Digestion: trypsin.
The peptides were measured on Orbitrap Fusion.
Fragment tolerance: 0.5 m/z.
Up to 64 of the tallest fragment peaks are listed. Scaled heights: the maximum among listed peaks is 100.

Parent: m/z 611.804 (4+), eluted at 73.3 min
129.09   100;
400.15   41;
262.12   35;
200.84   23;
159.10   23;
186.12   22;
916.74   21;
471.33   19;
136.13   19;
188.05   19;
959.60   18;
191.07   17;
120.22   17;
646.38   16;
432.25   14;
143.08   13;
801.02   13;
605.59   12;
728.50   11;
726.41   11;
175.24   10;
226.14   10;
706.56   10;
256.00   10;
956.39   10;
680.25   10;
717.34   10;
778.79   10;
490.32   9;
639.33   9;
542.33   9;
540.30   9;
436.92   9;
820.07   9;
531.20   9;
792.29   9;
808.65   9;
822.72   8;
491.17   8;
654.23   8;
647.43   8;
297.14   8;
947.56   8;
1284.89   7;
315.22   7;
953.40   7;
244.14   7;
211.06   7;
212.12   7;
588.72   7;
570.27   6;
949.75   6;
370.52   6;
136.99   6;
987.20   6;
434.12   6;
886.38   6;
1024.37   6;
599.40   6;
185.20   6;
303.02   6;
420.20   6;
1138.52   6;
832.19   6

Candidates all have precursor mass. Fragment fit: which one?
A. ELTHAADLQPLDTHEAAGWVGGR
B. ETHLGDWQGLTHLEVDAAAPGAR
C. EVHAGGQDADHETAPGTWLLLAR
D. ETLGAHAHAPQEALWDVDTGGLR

Best fit: B
The b and y ion matches total 3 for A, 15 for B, 6 for C and 8 for D.

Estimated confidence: 99%
Peaks accounted for: 400.15 (y4), 200.84 (y4++), 159.10 (imm W), 916.74 (b16++), 471.33 (y5), 728.50 (y8), 175.24 (y1), 956.39 (y10), 542.33 (y6), 540.30 (b14+++), 436.92 (y13+++), 654.23 (y13++), 1024.37 (b9), 420.20 (b7++)